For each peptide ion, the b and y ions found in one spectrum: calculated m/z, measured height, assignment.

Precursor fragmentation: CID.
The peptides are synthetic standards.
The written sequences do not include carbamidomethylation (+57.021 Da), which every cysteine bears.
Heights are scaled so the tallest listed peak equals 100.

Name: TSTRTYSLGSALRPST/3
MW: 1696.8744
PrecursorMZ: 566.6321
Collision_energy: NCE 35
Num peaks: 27
230.629 3 y4++
304.150 20 y3+
366.206 5 y7++
394.717 5 y8++
399.193 4 b7++
451.259 3 y9++
455.735 16 b8++
460.251 24 y4+
484.246 12 b9++
494.775 4 y10++
527.762 23 b10++
547.283 7 b5+
573.336 48 y5+
619.822 17 b12++
644.373 16 y6+
697.873 100 b13++
704.881 4 y13++
710.347 5 b6+
731.405 12 y7+
746.399 7 b14++
755.405 4 y14++
788.426 20 y8+
789.915 20 b15++
797.379 7 b7+
798.921 1 y15++
910.463 11 b8+
967.484 4 b9+

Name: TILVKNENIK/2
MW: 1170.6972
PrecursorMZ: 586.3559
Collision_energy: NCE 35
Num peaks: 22
215.139 19 b2+
260.197 2 y2+
328.223 21 b3+
373.214 9 y6++
374.240 5 y3+
399.740 4 b7++
422.748 7 y7++
427.292 6 b4+
456.761 1 b8++
479.290 100 y8++
503.282 3 y4+
513.303 1 b9++
535.832 5 y9++
555.386 2 b5+
617.325 33 y5+
669.429 3 b6+
745.420 55 y6+
798.472 4 b7+
844.489 42 y7+
912.515 6 b8+
957.573 42 y8+
1025.599 13 b9+

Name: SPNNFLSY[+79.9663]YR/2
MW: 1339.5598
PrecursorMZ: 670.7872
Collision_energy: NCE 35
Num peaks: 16
299.135 3 b3+
338.182 9 y2+
391.168 2 y5++
413.178 11 b4+
521.723 2 y7++
560.246 30 b5+
578.745 16 y8++
581.212 25 y3+
627.271 96 y9++
760.362 3 b7+
781.328 100 y5+
928.396 36 y6+
1003.392 6 b8+
1042.439 25 y7+
1156.482 11 y8+
1166.455 6 b9+

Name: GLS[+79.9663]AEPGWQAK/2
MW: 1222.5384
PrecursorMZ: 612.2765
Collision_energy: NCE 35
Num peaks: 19
218.150 2 y2+
338.111 3 b3+
343.685 2 y6++
346.208 6 y3+
443.725 1 y8++
527.224 2 y9++
532.288 2 y4+
538.191 37 b5+
583.766 9 y10++
589.309 4 y5+
635.244 1 b6+
686.362 100 y6+
692.265 1 b7+
815.405 11 y7+
878.344 5 b8+
886.442 4 y8+
1006.403 2 b9+
1053.440 4 y9+
1077.440 2 b10+

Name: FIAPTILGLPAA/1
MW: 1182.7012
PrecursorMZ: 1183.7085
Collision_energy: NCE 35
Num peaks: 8
643.381 3 b6+
756.465 6 b7+
813.487 20 b8+
852.519 9 y9+
923.556 4 y10+
926.571 100 b9+
1023.624 2 b10+
1094.661 9 b11+

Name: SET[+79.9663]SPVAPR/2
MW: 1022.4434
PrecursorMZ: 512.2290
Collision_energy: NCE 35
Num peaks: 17
175.119 12 y1+
217.082 23 b2+
270.169 8 y5++
272.172 90 y2+
313.685 1 y6++
343.209 48 y3+
398.096 16 b3+
404.192 4 y7++
442.277 7 y4+
468.713 9 y8++
485.128 19 b4+
539.330 100 y5+
626.362 27 y6+
681.249 19 b6+
752.286 12 b7+
807.376 25 y7+
849.339 2 b8+

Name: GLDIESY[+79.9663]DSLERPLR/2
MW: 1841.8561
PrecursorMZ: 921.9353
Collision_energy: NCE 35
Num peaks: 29
286.140 4 b3+
385.256 21 y3+
399.224 2 b4+
435.761 10 y7++
493.275 4 y8++
528.266 6 b5+
541.357 22 y4+
614.790 2 y9++
615.298 5 b6+
658.306 25 y10++
670.399 10 y5+
722.827 6 y11++
779.369 100 y12++
783.484 8 y6+
834.879 4 b14++
836.883 36 y13++
858.328 14 b7+
870.516 54 y7+
893.425 9 y14++
973.355 12 b8+
985.543 9 y8+
1060.387 2 b9+
1173.471 3 b10+
1228.572 10 y9+
1302.514 6 b11+
1315.604 20 y10+
1444.647 9 y11+
1458.615 18 b12+
1668.752 7 b14+